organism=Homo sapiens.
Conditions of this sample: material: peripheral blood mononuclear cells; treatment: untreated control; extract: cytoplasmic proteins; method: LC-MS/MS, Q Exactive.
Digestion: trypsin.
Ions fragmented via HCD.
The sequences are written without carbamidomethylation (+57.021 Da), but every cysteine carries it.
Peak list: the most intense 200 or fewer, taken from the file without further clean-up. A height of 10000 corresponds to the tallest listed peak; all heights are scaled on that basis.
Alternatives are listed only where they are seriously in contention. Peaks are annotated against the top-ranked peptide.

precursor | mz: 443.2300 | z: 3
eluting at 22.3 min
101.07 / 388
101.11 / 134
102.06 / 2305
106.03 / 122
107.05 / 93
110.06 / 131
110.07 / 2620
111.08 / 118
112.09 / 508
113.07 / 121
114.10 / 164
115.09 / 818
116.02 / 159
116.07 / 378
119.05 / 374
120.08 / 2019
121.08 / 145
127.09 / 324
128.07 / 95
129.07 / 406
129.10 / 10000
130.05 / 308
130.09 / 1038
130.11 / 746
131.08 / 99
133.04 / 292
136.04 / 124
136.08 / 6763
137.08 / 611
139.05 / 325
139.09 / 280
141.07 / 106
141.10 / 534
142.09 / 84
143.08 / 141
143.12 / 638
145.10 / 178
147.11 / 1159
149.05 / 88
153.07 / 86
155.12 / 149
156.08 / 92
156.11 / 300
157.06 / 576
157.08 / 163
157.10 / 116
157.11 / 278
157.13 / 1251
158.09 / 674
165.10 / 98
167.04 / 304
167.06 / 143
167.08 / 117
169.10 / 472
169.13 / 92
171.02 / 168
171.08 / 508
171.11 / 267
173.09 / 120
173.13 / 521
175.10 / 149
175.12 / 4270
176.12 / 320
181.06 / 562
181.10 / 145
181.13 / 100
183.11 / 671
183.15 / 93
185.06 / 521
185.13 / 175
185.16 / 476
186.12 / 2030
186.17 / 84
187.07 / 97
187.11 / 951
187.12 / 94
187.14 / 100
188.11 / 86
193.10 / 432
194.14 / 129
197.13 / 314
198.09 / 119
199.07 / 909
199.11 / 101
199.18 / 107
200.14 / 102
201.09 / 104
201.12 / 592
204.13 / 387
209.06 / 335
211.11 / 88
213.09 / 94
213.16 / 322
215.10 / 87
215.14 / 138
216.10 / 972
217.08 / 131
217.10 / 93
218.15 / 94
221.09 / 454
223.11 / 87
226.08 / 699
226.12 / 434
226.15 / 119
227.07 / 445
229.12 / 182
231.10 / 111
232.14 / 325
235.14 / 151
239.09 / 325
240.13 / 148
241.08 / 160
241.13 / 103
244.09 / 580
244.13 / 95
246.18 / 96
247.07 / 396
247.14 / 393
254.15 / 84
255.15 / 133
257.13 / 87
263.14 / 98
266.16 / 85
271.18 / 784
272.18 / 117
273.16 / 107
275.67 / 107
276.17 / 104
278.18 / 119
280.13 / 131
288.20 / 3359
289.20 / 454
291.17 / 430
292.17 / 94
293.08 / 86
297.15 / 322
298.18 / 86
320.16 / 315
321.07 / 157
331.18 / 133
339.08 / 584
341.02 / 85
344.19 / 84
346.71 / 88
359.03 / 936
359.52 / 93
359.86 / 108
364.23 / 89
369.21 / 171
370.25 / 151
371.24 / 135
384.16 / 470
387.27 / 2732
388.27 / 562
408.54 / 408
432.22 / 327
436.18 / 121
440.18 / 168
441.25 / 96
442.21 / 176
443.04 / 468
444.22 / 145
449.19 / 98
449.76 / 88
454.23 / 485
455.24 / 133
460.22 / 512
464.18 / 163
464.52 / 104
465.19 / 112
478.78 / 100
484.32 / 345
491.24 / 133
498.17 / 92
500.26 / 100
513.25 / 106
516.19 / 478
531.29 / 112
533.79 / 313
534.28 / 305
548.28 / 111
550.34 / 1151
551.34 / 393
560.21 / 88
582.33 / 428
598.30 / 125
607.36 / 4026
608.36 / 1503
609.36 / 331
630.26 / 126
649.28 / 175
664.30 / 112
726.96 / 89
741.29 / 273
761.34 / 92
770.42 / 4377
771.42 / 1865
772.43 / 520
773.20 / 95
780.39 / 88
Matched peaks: 101.11 (Imm-K); 102.06 (Imm-E); 112.09 (Imm-R-NH3); 136.08 (Imm-Y); 137.08 (Imm-Y isotope); 157.11 (y1-H2O); 158.09 (y1-NH3); 175.12 (y1); 176.12 (y1 isotope); 194.14 (y3(2+)); 216.10 (a2); 217.10 (a2 isotope); 226.08 (b2-H2O); 227.07 (b2-NH3); 244.09 (b2); 271.18 (y2-NH3); 272.18 (y2-NH3 isotope); 275.67 (y4(2+)); 288.20 (y2); 289.20 (y2 isotope); 320.16 (int GYV); 370.25 (y3-NH3); 384.16 (int YGY); 387.27 (y3); 388.27 (y3 isotope); 441.25 (y7-NH3(2+)); 449.76 (y7(2+)); 533.79 (y9-H2O(2+)); 534.28 (y9-NH3(2+)); 550.34 (y4); 551.34 (y4 isotope); 607.36 (y5); 608.36 (y5 isotope); 609.36 (y5 2nd isotope); 770.42 (y6); 771.42 (y6 isotope); 772.43 (y6 2nd isotope)
ID: NEEGKYGYVLR 90%
Modifications: none | Formula: C59H90N16O19 | Calculated monoisotopic mass: 1326.6568 Da | Bonds covered: 8 of 10 | From protein: FYN-binding protein 1 (FYB1, O15117) | Order not fixed by the main ion series: N1-E2, E3-G4